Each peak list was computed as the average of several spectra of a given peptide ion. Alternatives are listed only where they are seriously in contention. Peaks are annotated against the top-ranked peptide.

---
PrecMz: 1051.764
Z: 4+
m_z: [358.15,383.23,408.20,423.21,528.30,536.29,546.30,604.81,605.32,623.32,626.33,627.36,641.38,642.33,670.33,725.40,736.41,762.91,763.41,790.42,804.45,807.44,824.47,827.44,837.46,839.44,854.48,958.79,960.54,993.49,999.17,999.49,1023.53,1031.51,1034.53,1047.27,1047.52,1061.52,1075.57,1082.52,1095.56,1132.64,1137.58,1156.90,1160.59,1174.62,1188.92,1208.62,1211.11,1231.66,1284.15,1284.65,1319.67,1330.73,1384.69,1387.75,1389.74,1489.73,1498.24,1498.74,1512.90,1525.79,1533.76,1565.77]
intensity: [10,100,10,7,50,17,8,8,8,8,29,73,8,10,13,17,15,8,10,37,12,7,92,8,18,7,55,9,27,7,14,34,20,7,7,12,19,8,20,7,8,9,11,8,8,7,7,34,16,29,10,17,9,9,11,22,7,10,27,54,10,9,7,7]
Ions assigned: {"1498.74": "y26++", "528.30": "y4", "1208.62": "b10", "999.49": "y26+++", "1231.66": "y11", "960.54": "y8", "1387.75": "y13", "1023.53": "b8", "1075.57": "y9", "1047.52": "prec-NH3++++", "837.46": "b7", "1284.65": "y22++", "536.29": "b4", "1211.11": "y21++", "736.41": "b6", "1047.27": "prec-H2O++++", "804.45": "y6", "1384.69": "y24++", "1137.58": "b9", "358.15": "internal-PME", "408.20": "internal-YML", "1489.73": "y26-H2O++", "763.41": "y14++ iso1", "958.79": "b24+++", "1330.73": "y12", "1160.59": "y20++", "605.32": "b5-H2O", "604.81": "b10++", "827.44": "y15-H2O++", "641.38": "y5", "1156.90": "y30+++", "762.91": "y14++", "623.32": "b5", "1565.77": "b13", "1174.62": "y10", "423.21": "b3"}
Assignment: KYMLSLTWNAPMEAFTEKDQ[+0.9840]FFHGVGVDGVYLPFHK (high, 90%); else KYMLSLTWN[+0.9840]APMEAFTEKDQFFHGVGVDGVYLPFHK (very low, 5%)
These differ only in where the modification sits.
Formula: C198H283N45O53S2
Theoretical neutral mass: 4203.0274 Da
Explained intensity: 49%
Bonds covered: 23 of 35
Protein: NADPH:quinone oxidoreductase MdaB (mdaB, P0AEY5)
Position in protein: 118-153

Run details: The sample under study is from Escherichia coli. Fragmentation mode: HCD.